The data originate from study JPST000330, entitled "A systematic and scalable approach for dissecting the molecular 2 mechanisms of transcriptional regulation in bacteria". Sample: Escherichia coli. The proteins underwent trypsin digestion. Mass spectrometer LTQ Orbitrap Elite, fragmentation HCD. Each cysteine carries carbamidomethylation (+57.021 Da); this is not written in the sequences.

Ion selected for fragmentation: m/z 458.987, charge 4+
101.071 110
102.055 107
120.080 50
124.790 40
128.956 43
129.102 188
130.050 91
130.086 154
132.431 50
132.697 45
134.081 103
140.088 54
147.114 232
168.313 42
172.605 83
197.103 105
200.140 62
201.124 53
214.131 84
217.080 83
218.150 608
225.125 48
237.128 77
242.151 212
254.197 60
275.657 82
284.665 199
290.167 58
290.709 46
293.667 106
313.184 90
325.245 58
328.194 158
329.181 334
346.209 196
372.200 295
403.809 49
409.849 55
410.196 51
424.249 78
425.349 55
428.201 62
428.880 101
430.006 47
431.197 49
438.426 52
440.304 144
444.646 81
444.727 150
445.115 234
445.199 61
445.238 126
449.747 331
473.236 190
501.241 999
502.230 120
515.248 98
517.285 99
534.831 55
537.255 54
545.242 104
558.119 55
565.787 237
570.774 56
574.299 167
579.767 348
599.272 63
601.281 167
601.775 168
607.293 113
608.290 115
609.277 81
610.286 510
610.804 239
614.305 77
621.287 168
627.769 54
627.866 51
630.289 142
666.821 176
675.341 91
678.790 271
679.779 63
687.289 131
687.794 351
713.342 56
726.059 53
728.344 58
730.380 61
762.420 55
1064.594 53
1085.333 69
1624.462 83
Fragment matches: 147.114 = y1 +K, 218.150 = y2 +A, 346.209 = y3 +Q, 574.299 = y5 +DL, 675.341 = y6 +T, 610.286 = y10^2, 666.821 = y11^2 +L, 444.727 = y15^4, 214.131 = b2 +GR, 372.200 = b4 +AS, 501.241 = b5 +E, 614.305 = b6 +L, 449.747 = b8^2 +QR, 515.248 = b9^2 +M, 579.767 = b10^2 +E, 630.289 = b11^2 +T, 687.794 = b12^2 +D, 129.102 = y1-H2O, 130.086 = y1-NH3, 201.124 = y2-NH3, 328.194 = y3-H2O, 329.181 = y3-NH3, 537.255 = y9-H2O^2, 601.281 = y10-H2O^2, 601.775 = y10-NH3^2, 197.103 = b2-NH3, 134.081 = b3-H2O^2, 570.774 = b10-H2O^2, 621.287 = b11-H2O^2, 678.790 = b12-H2O^2, 473.236 = a5, 217.080 = SE internal, 313.184 = LQA internal, 428.201 = DLQA internal, 545.242 = QRME internal, 101.071 = immonium Q, 102.055 = immonium E
Assignment: GRASELQRMETDLQAK
ID confidence: 99%
Next best: none close
Chemical formula: C74H129N25O27S
Calculated monoisotopic mass: 1831.9210 Da
Share of listed intensity explained: 62%
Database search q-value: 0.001
Species: Escherichia coli
Measured neutral mass: 1831.919 Da
Stretches of unproven order: A3-S4, Q7-R8